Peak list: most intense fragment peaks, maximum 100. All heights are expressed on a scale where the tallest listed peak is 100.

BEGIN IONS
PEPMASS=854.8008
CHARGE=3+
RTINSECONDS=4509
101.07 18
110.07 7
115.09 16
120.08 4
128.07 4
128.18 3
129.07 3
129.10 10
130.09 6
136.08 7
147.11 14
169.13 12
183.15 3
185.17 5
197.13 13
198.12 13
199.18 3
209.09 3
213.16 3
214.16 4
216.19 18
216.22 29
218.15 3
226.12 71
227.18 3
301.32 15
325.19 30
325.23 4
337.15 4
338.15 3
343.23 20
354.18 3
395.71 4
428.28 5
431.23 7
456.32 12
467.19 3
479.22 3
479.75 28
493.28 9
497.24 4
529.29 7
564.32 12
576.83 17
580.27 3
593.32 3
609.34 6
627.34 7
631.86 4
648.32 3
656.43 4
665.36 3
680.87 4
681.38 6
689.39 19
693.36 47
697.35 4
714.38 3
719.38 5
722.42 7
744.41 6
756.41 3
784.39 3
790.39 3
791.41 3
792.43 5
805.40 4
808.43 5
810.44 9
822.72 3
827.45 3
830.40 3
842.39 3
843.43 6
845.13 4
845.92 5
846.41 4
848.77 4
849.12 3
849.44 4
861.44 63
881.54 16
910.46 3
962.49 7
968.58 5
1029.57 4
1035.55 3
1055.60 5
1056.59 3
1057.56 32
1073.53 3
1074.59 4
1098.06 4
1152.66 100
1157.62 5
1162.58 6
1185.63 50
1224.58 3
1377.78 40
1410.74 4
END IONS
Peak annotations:
147.11	y1 +K
343.23	y3 +PV
456.32	y4 +L
656.43	y6 +TV
881.54	y8 +PQ
968.58	y9 +S
1055.60	y10 +S
1152.66	y11 +P
576.83	y11 2+
1377.78	y13 +PQ
689.39	y13 2+
1035.55	y20 2+
227.18	b2 +LL
493.28	b4 +EH
564.32	b5 +A
693.36	b6 +E
395.71	b7 2+ +P
861.44	b8 +A
431.23	b8 2+
479.75	b9 2+ +P
1057.56	b10 +V
529.29	b10 2+
1185.63	b11 +Q
593.32	b11 2+
1410.74	b13 +PQ
129.10	y1-H2O
130.09	y1-NH3
325.23	y3-H2O
631.86	y12-H2O 2+
680.87	y13-NH3 2+
744.41	y14-H2O 2+
843.43	b8-H2O
199.18	a2
665.36	a6
1029.57	a10
1157.62	a11
849.12	p-NH3 3+
169.13	int(PV-CO)
185.17	int(VL-CO)
197.13	int(PV)
198.12	int(QP-CO)
213.16	int(VL)
226.12	int(QP)
325.19	int(PVQ)
338.15	int(EHA)
354.18	int(QPQ)
467.19	int(EHAE)
497.24	int(PQPSS)
101.07	imm(Q)
110.07	imm(H)
Rank 1: LLEHAEPAPVQPQPSSPQTVLPVK (confident, 99%)
Precursor error: -1.9 ppm | Bond coverage: 17 of 23 | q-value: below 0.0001 | Protein match: Ubiquitin-protein ligase E3B (Ube3b, Q9ES34) | Position in protein: 406-429 | Precursor neutral mass: 2561.381 Da | Order not fixed by the main ion series: E3-H4, P12-Q13, P17-Q18, T19-V20, P22-V23

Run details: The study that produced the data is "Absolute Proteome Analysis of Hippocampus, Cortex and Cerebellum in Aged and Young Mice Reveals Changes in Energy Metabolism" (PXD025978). Material from Mus musculus was analysed. Proteolysis was carried out with trypsin. Tandem mass spectra were obtained on Q Exactive HF by means of HCD fragmentation.